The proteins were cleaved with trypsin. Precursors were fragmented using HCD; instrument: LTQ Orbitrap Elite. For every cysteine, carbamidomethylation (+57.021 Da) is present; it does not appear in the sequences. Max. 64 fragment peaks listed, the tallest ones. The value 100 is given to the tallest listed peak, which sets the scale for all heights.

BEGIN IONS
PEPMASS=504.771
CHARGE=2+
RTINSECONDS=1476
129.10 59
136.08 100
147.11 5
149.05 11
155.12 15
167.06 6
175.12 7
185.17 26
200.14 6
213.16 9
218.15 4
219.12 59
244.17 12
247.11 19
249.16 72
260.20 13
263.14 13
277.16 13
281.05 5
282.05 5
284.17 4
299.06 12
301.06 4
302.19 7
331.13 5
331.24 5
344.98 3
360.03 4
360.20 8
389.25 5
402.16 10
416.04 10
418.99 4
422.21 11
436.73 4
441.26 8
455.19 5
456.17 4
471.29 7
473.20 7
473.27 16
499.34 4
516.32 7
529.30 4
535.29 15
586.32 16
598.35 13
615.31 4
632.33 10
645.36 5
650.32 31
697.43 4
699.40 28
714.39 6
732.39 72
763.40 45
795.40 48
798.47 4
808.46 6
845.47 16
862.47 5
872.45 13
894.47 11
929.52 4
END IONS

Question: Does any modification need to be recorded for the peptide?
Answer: None.

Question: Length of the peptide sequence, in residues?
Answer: It has 9 residues.

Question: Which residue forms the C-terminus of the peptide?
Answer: Leucine or isoleucine, written L/I.

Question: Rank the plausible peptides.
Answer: YLSENAAKL (prob. 99%)

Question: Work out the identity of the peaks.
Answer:
136.08,immonium Y
249.16,a2
260.20,y2
277.16,b2
331.13,internal SEN
331.24,y3
402.16,internal SENA
516.32,y5
645.36,y6
732.39,y7
845.47,y8

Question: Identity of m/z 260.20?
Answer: m/z 260.20, ion y2, the last 2 residues (KL), charge 1+.

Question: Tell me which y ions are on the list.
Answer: y2, y3, y5, y6, y7 and y8.

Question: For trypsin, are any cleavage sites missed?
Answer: n = 1; after K8.